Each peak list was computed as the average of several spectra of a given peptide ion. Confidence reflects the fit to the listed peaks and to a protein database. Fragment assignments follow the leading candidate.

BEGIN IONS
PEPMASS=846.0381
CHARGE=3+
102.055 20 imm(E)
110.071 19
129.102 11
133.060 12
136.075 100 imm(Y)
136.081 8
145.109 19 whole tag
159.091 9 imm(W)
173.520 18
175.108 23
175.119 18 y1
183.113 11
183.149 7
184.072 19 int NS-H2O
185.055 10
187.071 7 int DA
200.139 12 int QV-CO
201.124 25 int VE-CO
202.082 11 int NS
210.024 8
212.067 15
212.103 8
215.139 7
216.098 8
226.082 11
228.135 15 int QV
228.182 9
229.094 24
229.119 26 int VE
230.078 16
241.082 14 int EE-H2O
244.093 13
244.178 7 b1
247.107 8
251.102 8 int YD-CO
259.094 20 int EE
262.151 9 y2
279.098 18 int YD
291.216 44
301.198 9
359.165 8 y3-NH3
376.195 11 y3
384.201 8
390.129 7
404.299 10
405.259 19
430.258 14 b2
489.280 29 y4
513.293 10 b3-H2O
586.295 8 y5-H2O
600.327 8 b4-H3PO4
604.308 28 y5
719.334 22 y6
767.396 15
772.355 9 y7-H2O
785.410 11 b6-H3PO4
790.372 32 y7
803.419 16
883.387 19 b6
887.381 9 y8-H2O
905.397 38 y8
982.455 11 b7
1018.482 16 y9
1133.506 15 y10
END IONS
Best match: [iTRAQ4plex]-VWTS[Phospho]GQVEEYDLDADDINSR
Certainty: 50%
Runners-up: [iTRAQ4plex]-VWT[Phospho]SGQVEEYDLDADDINSR [50%]
Positional isomers that this scan does not fully resolve.

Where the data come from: The sample was sourced from Plasmodium falciparum. MS2 fragmentation method: HCD.